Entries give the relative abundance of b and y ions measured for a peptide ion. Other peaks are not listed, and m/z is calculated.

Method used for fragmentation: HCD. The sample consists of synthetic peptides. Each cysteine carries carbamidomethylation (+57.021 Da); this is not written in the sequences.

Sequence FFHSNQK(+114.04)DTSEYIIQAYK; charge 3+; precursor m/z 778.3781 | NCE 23
• 147.1128 -> I=2500 [y1]
• 295.1441 -> I=1200 [b2]
• 310.1761 -> I=2800 [y2]
• 381.2133 -> I=2900 [y3]
• 432.2030 -> I=3899 [b3]
• 502.2408 -> I=3899 [b7²⁺]
• 509.2718 -> I=3999 [y4]
• 519.2350 -> I=1000 [b4]
• 559.7543 -> I=4900 [b8²⁺]
• 610.2782 -> I=5200 [b9²⁺]
• 622.3559 -> I=7900 [y5]
• 653.7942 -> I=2800 [b10²⁺]
• 665.8299 -> I=2400 [y11²⁺]
• 718.3155 -> I=6001 [b11²⁺]
• 735.4399 -> I=7500 [y6]
• 761.3365 -> I=7002 [b6]
• 799.8472 -> I=5400 [b12²⁺]
• 856.3892 -> I=3701 [b13²⁺]
• 898.5033 -> I=10000 [y7]
• 912.9312 -> I=2100 [b14²⁺]
• 951.4656 -> I=1700 [y15²⁺]
• 1003.4744 -> I=1500 [b7]
• 1012.4791 -> I=1400 [b16²⁺]
• 1019.9951 -> I=4099 [y16²⁺]
• 1027.5459 -> I=4800 [y8]
• 1114.5779 -> I=6001 [y9]
• 1118.5013 -> I=1899 [b8]
• 1215.6256 -> I=2500 [y10]
• 1330.6525 -> I=3301 [y11]

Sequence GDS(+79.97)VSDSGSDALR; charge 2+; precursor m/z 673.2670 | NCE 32
• 173.0557 -> I=300 [b2]
• 175.1190 -> I=1100 [y1]
• 288.2030 -> I=200 [y2]
• 340.0540 -> I=700 [b3]
• 359.2401 -> I=1100 [y3]
• 474.2671 -> I=400 [y4]
• 561.2991 -> I=500 [y5]
• 618.3206 -> I=2300 [y6]
• 705.3526 -> I=4099 [y7]
• 820.3795 -> I=3000 [y8]
• 907.4116 -> I=10000 [y9]
• 1006.4800 -> I=600 [y10]

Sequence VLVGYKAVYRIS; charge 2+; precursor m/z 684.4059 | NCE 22
• 213.1598 -> I=3301 [b2]
• 312.2282 -> I=1000 [b3]
• 528.7955 -> I=3201 [y9²⁺]
• 532.3130 -> I=1801 [b5]
• 538.2984 -> I=2000 [y4]
• 575.3426 -> I=4900 [b10²⁺]
• 578.3297 -> I=10000 [y10²⁺]
• 631.8846 -> I=5698 [b11²⁺]
• 634.8717 -> I=2500 [y11²⁺]
• 637.3668 -> I=2000 [y5]
• 708.4039 -> I=5000 [y6]
• 836.4988 -> I=2700 [y7]
• 993.5768 -> I=1300 [b9]
• 999.5622 -> I=1400 [y8]
• 1056.5836 -> I=4099 [y9]
• 1155.6521 -> I=1600 [y10]

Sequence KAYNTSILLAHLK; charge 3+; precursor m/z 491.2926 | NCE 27
• 147.1128 -> I=700 [y1]
• 200.1394 -> I=100 [b2]
• 260.1969 -> I=900 [y2]
• 289.6503 -> I=300 [b5²⁺]
• 291.1921 -> I=1200 [y5²⁺]
• 333.1663 -> I=700 [b6²⁺]
• 347.7342 -> I=2800 [y6²⁺]
• 363.2027 -> I=200 [b3]
• 389.7083 -> I=300 [b7²⁺]
• 397.2558 -> I=1500 [y3]
• 404.2762 -> I=700 [y7²⁺]
• 446.2504 -> I=300 [b8²⁺]
• 447.7922 -> I=300 [y8²⁺]
• 468.2929 -> I=5801 [y4]
• 477.2456 -> I=400 [b4]
• 578.2933 -> I=1500 [b5]
• 581.3770 -> I=9600 [y5]
• 606.8404 -> I=500 [b11²⁺]
• 636.8691 -> I=300 [y11²⁺]
• 663.3824 -> I=400 [b12²⁺]
• 665.3253 -> I=4900 [b6]
• 672.3877 -> I=600 [y12²⁺]
• 694.4610 -> I=10000 [y6]
• 778.4094 -> I=5698 [b7]
• 807.5451 -> I=2400 [y7]
• 891.4935 -> I=1600 [b8]
• 894.5771 -> I=600 [y8]
• 995.6248 -> I=100 [y9]
• 1075.6146 -> I=300 [b10]

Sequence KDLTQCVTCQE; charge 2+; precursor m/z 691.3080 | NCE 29
• 148.0604 -> I=3301 [y1]
• 244.1292 -> I=1801 [b2]
• 276.1190 -> I=7500 [y2]
• 357.2133 -> I=3301 [b3]
• 373.6787 -> I=1000 [b6²⁺]
• 423.2129 -> I=700 [b7²⁺]
• 436.1497 -> I=5801 [y3]
• 458.2609 -> I=2000 [b4]
• 473.7368 -> I=3701 [b8²⁺]
• 537.1973 -> I=4199 [y4]
• 553.7521 -> I=500 [b9²⁺]
• 586.3195 -> I=3501 [b5]
• 636.2657 -> I=600 [y5]
• 746.3502 -> I=4299 [b6]
• 796.2964 -> I=1200 [y6]
• 845.4186 -> I=10000 [b7]
• 946.4662 -> I=7500 [b8]
• 1106.4969 -> I=3999 [b9]

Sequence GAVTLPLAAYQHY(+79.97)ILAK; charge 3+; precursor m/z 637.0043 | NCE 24
• 129.0659 -> I=200 [b2]
• 147.1128 -> I=100 [y1]
• 218.1499 -> I=100 [y2]
• 228.1343 -> I=600 [b3]
• 329.1819 -> I=600 [b4]
• 442.2660 -> I=500 [b5]
• 593.7864 -> I=100 [y9²⁺]
• 629.3050 -> I=300 [y10²⁺]
• 685.8470 -> I=100 [y11²⁺]
• 734.3734 -> I=10000 [y12²⁺]
• 790.9155 -> I=2200 [y13²⁺]
• 841.4393 -> I=5000 [y14²⁺]
• 890.9735 -> I=700 [y15²⁺]
• 1115.5286 -> I=100 [y8]

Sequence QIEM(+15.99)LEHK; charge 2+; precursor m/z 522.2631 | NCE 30
• 147.1128 -> I=8789 [y1]
• 242.1499 -> I=2122 [b2]
• 284.1717 -> I=9395 [y2]
• 401.6918 -> I=2122 [y6²⁺]
• 449.2104 -> I=2424 [b7²⁺]
• 458.2339 -> I=2424 [y7²⁺]
• 526.2984 -> I=3940 [y4]
• 673.3338 -> I=3030 [y5]
• 802.3763 -> I=10000 [y6]
• 897.4135 -> I=2424 [b7]
• 915.4604 -> I=1212 [y7]

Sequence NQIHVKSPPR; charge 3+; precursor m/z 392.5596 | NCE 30
• 175.1190 -> I=1899 [y1]
• 185.1159 -> I=1801 [y3²⁺]
• 228.6319 -> I=500 [y4²⁺]
• 243.1088 -> I=1100 [b2]
• 272.1717 -> I=3101 [y2]
• 292.6794 -> I=800 [y5²⁺]
• 342.2136 -> I=300 [y6²⁺]
• 356.1928 -> I=400 [b3]
• 369.2245 -> I=8701 [y3]
• 410.7430 -> I=4800 [y7²⁺]
• 456.2565 -> I=10000 [y4]
• 467.2851 -> I=3101 [y8²⁺]
• 493.2518 -> I=300 [b4]
• 531.3143 -> I=600 [y9²⁺]
• 584.3515 -> I=5698 [y5]
• 592.3202 -> I=200 [b5]
• 683.4199 -> I=4600 [y6]
• 820.4788 -> I=800 [y7]

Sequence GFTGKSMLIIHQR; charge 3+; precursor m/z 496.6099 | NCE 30
• 175.1190 -> I=2444 [y1]
• 205.0972 -> I=2222 [b2]
• 220.6219 -> I=2666 [y3²⁺]
• 277.1639 -> I=2000 [y4²⁺]
• 303.1775 -> I=3110 [y2]
• 306.1448 -> I=667 [b3]
• 333.7059 -> I=1111 [y5²⁺]
• 390.2480 -> I=444 [y6²⁺]
• 440.2365 -> I=10000 [y3]
• 455.7682 -> I=444 [y7²⁺]
• 491.2613 -> I=1111 [b5]
• 499.2842 -> I=1555 [y8²⁺]
• 553.3205 -> I=9556 [y4]
• 563.3317 -> I=667 [y9²⁺]
• 578.2933 -> I=667 [b6]
• 591.8424 -> I=2888 [y10²⁺]
• 642.3663 -> I=5112 [y11²⁺]
• 666.4045 -> I=3999 [y5]
• 709.3338 -> I=2000 [b7]
• 779.4886 -> I=1555 [y6]
• 822.4178 -> I=3777 [b8]
• 910.5291 -> I=1111 [y7]
• 935.5019 -> I=1777 [b9]
• 997.5612 -> I=1777 [y8]

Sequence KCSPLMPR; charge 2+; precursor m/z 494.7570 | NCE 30
• 175.1190 -> I=1000 [y1]
• 272.1717 -> I=1200 [y2]
• 289.1329 -> I=1700 [b2]
• 307.1782 -> I=600 [y5²⁺]
• 376.1649 -> I=600 [b3]
• 403.2122 -> I=600 [y3]
• 516.2963 -> I=500 [y4]
• 613.3490 -> I=5400 [y5]
• 700.3810 -> I=8901 [y6]
• 717.3422 -> I=400 [b6]
• 814.3950 -> I=200 [b7]
• 860.4117 -> I=10000 [y7]

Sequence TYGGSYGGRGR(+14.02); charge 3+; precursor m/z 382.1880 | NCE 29
• 189.1346 -> I=200 [y1]
• 258.6537 -> I=100 [y5²⁺]
• 265.1183 -> I=200 [b2]
• 340.1854 -> I=200 [y6²⁺]
• 383.7014 -> I=300 [y7²⁺]
• 412.2121 -> I=800 [y8²⁺]
• 440.7228 -> I=10000 [y9²⁺]
• 516.3001 -> I=100 [y5]
• 522.2545 -> I=1801 [y10²⁺]

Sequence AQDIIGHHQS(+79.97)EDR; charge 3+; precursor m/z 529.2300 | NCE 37
• 175.1190 -> I=10000 [y1]
• 200.1030 -> I=8198 [b2]
• 290.1459 -> I=5098 [y2]
• 315.1299 -> I=7002 [b3]
• 419.1885 -> I=2200 [y3]
• 426.1558 -> I=2000 [y6²⁺]
• 494.6853 -> I=1200 [y7²⁺]
• 523.1960 -> I=2100 [y8²⁺]
• 579.7380 -> I=1400 [y9²⁺]
• 636.2800 -> I=2100 [y10²⁺]
• 693.7935 -> I=800 [y11²⁺]
• 851.3043 -> I=1200 [y6]